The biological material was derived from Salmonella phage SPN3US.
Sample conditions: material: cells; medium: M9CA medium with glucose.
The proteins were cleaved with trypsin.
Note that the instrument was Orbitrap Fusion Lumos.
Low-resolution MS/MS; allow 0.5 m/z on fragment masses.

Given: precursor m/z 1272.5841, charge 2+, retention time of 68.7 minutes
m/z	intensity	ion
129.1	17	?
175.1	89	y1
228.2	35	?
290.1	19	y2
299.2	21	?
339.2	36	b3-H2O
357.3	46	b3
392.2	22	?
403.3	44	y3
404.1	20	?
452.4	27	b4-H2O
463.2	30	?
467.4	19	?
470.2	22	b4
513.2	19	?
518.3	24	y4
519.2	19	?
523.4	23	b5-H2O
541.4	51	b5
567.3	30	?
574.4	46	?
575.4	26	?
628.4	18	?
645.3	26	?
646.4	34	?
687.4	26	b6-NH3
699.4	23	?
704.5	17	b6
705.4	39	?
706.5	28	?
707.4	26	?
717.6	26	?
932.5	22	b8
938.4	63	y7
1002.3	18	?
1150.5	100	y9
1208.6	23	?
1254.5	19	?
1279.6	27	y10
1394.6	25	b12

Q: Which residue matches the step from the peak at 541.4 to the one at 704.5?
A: Spacing 163.1 -> tyrosine (Y), residue mass 163.1.

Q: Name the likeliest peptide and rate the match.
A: EINLAYNNPVHEPDYQEDLDR
Certainty: 0.99

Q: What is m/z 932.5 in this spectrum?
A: Identity of m/z 932.5: b8 - the first 8 residues (EINLAYNN), charge 1+.

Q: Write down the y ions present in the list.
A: y1, y2, y3, y4, y7, y9 and y10.